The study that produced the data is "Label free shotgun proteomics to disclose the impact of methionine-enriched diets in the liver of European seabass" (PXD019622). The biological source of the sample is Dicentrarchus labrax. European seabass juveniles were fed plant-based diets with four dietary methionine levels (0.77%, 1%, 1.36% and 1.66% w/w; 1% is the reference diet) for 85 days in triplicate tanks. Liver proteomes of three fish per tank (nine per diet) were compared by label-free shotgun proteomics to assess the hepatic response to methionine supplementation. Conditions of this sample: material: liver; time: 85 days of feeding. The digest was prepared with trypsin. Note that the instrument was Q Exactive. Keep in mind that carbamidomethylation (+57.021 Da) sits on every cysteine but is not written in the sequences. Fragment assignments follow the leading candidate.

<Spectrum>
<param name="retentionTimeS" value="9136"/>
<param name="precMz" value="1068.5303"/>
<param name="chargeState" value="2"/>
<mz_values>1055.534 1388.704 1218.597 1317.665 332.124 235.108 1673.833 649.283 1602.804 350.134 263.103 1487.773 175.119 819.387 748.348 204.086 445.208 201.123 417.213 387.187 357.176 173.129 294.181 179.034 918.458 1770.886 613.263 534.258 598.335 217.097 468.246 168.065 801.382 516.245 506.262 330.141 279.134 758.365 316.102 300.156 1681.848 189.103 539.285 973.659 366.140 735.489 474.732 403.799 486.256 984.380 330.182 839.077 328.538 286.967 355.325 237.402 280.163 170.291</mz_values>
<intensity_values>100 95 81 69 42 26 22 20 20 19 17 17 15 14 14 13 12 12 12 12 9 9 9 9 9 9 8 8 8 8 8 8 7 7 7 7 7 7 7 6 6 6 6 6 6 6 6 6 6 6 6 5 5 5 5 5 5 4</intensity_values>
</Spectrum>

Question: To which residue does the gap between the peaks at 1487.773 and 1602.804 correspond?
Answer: Between the peaks lies a gap of 115.031, matching aspartate (D), for which the residue mass is 115.027.

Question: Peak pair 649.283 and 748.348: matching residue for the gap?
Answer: The separation is 99.065, consistent with valine (V) at residue mass 99.068.

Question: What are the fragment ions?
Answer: {"175.119": "y1 +R", "598.335": "y4 +YLF", "758.365": "y5 +C", "1055.534": "y8 +PSI", "1218.597": "y9 +Y", "1317.665": "y10 +V", "1388.704": "y11 +A", "1487.773": "y12 +V", "1602.804": "y13 +D", "1673.833": "y14 +A", "263.103": "b2 +N[Deamidated]F", "350.134": "b3 +S", "534.258": "b5 +LA", "649.283": "b6 +D", "748.348": "b7 +V", "819.387": "b8 +A", "918.458": "b9 +V", "332.124": "b3-18", "445.208": "b4-18", "516.245": "b5-18", "801.382": "b8-18", "235.108": "a2", "506.262": "a5", "173.129": "int(SL-28)", "201.123": "int(SL)", "300.156": "int(LAD)", "357.176": "int(ADVA)", "387.187": "int(SLAD)"}

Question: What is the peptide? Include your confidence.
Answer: N[Deamidated]FSLADVAVYPSICYLFR, 0.99

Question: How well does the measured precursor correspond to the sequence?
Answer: Theoretical m/z 1068.5272; mass error +2.9 ppm.

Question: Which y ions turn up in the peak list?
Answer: y1, y4, y5, y8, y9, y10, y11, y12, y13 and y14.

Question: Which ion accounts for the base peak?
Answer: At m/z 1055.534 the ion is y8, which denotes the last 8 residues (PSICYLFR), charge 1+.